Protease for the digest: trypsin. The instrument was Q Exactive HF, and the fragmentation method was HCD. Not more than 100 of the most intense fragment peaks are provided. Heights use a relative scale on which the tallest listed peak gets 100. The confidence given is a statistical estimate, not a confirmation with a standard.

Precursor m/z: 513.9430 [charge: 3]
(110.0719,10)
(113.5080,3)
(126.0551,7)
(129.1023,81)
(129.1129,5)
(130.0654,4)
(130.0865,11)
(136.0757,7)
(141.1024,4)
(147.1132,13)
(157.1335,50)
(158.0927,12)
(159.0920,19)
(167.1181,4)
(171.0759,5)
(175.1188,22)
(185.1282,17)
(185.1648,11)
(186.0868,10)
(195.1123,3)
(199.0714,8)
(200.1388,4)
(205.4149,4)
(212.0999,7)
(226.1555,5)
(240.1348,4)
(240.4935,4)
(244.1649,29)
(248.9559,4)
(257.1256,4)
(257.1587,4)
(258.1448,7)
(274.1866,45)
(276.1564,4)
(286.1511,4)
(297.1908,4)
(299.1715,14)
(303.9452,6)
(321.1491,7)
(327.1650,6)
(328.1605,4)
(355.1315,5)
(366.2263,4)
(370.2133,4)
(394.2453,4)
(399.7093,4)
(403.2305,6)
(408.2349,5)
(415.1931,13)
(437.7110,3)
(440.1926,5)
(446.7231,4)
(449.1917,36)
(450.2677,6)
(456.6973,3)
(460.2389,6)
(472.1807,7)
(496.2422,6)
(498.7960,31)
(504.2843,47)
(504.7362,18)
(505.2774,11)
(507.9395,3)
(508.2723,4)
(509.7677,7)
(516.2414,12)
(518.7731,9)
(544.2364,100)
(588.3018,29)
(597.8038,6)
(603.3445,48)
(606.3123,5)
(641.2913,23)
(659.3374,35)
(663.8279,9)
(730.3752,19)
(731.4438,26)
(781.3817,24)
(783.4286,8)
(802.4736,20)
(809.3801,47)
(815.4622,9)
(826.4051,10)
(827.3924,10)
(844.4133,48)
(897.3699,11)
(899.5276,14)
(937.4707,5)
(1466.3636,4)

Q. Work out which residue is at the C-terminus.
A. Residue: arginine (R).

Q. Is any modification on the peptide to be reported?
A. No, none.

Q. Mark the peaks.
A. a1 129.1129 | y1-NH3 158.0927 | internal-PP-CO 167.1181 | y1 175.1188 | internal-PP 195.1123 | internal-AK 200.1388 | y2-NH3 257.1587 | y2 274.1866 | b2 286.1511 | internal-PAK 297.1908 | b5++ 321.1491 | y6++ 366.2263 | internal-PPAK 394.2453 | y3 403.2305 | b3 415.1931 | y8++ 450.2677 | b8-H2O++ 460.2389 | y9++ 498.7960 | y4 504.2843 | precursor-H2O+++ 507.9395 | precursor-NH3+++ 508.2723 | b9-H2O++ 509.7677 | a4 516.2414 | b9++ 518.7731 | b4 544.2364 | y5 603.3445 | b5 641.2913 | y6 731.4438 | a7 781.3817 | y7 802.4736 | b7 809.3801 | y8 899.5276 | b8 937.4707

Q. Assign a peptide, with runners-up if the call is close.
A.
1) REEEPPAKVTEVR	almost certain
Likely also present: AINAAGASEPK (2+, m/z 514.77): y1 147.1132 | b2 185.1282 | y2 244.1649 | b3 299.1715 | y6 588.3018 | y7 659.3374 | y8 730.3752 | y9 844.4133